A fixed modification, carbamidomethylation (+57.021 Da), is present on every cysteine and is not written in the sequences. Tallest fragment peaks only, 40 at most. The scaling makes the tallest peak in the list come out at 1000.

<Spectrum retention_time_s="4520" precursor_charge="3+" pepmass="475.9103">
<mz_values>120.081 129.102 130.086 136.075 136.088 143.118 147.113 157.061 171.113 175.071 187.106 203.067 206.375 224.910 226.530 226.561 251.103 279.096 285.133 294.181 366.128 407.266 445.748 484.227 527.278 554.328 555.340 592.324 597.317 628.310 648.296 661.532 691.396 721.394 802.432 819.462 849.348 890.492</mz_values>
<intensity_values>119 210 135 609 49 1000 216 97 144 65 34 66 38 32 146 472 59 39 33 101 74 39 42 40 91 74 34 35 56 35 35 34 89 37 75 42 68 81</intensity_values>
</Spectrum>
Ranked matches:
1) GISDYAQHFLFK (0.50)
2) GLSDYAQHFLFK (0.50)
Leucine and isoleucine cannot be told apart here.
Identified fragments for the leading candidate:
Imm-F 120.08
y1-H2O 129.10
y1-NH3 130.09
Imm-Y 136.08
a2 143.12
y1 147.11
b2 171.11
internal SD-CO 175.07
internal SD 203.07
internal DY-CO 251.10
internal DY 279.10
internal HF 285.13
y2 294.18
internal SDY 366.13
y3 407.27
y7^2 445.75
internal AQHF 484.23
y8^2 527.28
y10^2 628.31
y5 691.40
y6-NH3 802.43
y7 890.49

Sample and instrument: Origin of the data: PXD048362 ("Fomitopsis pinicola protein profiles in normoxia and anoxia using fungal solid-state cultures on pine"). Taxon: Fomitopsis pinicola. Proteolysis: trypsin. The spectra were recorded on Orbitrap Exploris 480.